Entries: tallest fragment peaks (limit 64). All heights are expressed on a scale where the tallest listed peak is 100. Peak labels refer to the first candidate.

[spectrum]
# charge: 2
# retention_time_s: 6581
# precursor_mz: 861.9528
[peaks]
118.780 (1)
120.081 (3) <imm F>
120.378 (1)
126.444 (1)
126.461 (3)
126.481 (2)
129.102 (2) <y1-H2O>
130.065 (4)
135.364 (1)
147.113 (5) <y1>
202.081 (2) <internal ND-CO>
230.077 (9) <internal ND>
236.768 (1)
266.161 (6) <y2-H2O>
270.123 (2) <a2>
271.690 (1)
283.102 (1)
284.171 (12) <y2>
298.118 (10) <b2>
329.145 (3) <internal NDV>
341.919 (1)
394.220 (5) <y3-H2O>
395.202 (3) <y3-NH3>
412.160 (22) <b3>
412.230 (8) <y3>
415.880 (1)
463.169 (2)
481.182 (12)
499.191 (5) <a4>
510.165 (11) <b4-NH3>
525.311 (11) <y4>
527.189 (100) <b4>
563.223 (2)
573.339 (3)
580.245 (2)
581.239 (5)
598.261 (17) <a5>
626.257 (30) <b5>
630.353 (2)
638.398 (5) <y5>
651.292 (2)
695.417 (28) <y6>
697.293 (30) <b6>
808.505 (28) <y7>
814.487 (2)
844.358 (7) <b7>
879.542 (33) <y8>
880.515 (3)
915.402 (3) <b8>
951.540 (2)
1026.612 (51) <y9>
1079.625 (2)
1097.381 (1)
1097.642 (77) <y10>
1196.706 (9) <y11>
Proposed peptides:
1) [-17.0265]-QWNDVAFALGLLQHK (0.99)
PTMs: cyclisation to pyroglutamate on the N-terminus
Formula: C81H119N21O21
Calculated mass: 1721.8889 Da
Intensity explained: 90%
Bond coverage: 13 of 14
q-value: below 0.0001
Protein match: Condensin complex subunit 1 (SMACR_08639, A0A8S8ZJL5)
Species: Sordaria macrospora

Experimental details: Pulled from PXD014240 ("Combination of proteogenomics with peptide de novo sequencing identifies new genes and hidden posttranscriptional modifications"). This one is from Sordaria macrospora. Conditions of this sample: strain: R19027 (wild type); genotype: wild type; genome: PRJNA391581; material: mycelium; time: 7 days; medium: BMM liquid medium; method: trypsin digestion, pH 8. Protease: trypsin.